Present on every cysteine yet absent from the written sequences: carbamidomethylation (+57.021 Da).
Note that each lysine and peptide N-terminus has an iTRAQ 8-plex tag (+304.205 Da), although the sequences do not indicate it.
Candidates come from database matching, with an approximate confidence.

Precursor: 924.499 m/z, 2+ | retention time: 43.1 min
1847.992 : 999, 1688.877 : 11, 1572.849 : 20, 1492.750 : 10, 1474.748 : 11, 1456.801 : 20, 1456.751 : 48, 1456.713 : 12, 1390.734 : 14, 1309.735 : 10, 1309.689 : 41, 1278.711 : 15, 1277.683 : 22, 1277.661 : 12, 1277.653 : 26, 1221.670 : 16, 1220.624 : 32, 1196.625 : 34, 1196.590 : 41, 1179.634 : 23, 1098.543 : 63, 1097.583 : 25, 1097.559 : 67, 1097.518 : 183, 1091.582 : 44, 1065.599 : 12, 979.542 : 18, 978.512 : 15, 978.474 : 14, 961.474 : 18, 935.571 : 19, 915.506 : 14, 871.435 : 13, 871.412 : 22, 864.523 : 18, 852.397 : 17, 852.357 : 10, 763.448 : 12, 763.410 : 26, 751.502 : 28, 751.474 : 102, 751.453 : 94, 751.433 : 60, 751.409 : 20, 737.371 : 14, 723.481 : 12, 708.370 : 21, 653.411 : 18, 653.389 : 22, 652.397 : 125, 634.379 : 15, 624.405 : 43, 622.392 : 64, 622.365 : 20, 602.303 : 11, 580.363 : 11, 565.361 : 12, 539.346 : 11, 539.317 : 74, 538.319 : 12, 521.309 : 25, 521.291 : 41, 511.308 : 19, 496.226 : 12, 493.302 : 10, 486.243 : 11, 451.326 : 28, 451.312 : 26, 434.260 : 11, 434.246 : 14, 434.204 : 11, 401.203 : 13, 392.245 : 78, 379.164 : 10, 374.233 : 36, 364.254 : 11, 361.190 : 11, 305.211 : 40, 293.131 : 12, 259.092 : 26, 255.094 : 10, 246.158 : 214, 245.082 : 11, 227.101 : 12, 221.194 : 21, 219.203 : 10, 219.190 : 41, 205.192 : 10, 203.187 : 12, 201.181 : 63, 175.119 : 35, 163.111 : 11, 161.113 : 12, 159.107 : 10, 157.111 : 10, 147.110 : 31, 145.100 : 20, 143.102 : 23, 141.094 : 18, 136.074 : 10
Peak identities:
- 175.119: y1 +R
- 246.158: y2 +A
- 361.190: y3 +D
- 708.370: y6 +SFL
- 871.435: y7 +Y
- 1097.518: y9 +PE
- 1196.590: y10 +V
- 1309.689: y11 +I
- 1456.751: y12 +F
- 392.245: b1 +S
- 539.317: b2 +F
- 652.397: b3 +I
- 751.474: b4 +V
- 157.111: y1-H2O
- 521.309: b2-H2O
- 634.379: b3-H2O
- 364.254: a1
- 624.405: a3
- 915.506: p-H2O^2+
- 1847.992: p
- 136.074: Imm-Y
- 305.211: intact tag
Proposed sequence: SFIVPEYSFLDAR [near certain]
Formula: C80[13C]7H130N19[15N]O24
Calculated mass: 1846.9772 Da
Bonds covered: 9 of 12
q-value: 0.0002
Observed mass: 1846.983 Da
Residues whose order the peaks leave open: P5-E6, S8-L10
Further peaks fit a co-eluting peptide: ESLETNLEGLTVDEALEGNK, charge 3, m/z 923.83; its peaks: b2 521.291, y2 565.361, y4 751.433, b6 978.512, b9 1277.661, b10 1390.734

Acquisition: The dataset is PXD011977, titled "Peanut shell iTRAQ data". Sample organism: Arachis hypogaea. Sample conditions: run type: fraction series; material: shell; extract: high-pH reversed-phase peptide fraction; itraq channels: mixed treatment conditions. Digested with trypsin. Spectra were acquired on TripleTOF 5600.